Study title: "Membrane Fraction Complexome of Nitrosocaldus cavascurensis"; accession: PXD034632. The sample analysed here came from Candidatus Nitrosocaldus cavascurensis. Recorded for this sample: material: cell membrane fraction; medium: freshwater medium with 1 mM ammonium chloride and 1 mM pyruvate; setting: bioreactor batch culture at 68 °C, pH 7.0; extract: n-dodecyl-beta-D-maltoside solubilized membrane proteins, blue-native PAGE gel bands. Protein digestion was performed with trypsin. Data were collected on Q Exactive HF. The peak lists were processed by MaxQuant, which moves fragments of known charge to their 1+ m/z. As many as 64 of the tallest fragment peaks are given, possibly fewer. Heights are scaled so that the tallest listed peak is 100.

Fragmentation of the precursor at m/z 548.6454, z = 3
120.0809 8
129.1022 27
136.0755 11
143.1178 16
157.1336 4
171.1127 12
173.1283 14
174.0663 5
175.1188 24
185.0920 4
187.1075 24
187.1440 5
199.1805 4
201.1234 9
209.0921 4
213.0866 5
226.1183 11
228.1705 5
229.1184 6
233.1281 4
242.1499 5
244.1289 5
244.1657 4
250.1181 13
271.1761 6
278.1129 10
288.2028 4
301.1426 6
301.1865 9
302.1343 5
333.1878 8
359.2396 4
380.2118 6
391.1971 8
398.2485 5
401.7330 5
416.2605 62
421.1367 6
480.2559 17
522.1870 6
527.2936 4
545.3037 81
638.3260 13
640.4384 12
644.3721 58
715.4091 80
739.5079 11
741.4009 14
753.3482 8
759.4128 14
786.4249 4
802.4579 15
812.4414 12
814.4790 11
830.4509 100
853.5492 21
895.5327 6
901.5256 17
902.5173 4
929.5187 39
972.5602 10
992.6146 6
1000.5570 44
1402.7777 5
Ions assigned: y1 at 175.1188, y2 at 288.2028, y3 at 359.2396, y4 at 416.2605, y5 at 545.3037, y6 at 644.3721, y7 at 715.4091, y8 at 814.4790, y13 at 1402.7777, b2 at 242.1499, b3 at 398.2485, b6 at 759.4128, b6++ at 380.2118, b7 at 830.4509, b8 at 929.5187, b9 at 1000.5570, y2-NH3 at 271.1761, y5-H2O at 527.2936, b6-H2O at 741.4009, b7-H2O at 812.4414, a7 at 802.4579, a8 at 901.5256, a9 at 972.5602, internal AV-CO at 143.1178, internal AV at 171.1127, internal VE-CO at 201.1234, internal VE at 229.1184, immonium Y at 136.0755
Rank 1: LQRPYTAVAVEGALR (almost certain)
Elemental formula: C73H122N22O21
Theoretical neutral mass: 1642.9155 Da
Precursor mass error: -0.7 ppm
Intensity explained: 69%
Bonds covered: 11 of 14
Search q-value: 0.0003
Taxon: Candidatus Nitrosocaldus
Precursor neutral mass: 1642.914 Da
Stretches of unproven order: L1-Q2, P4-T6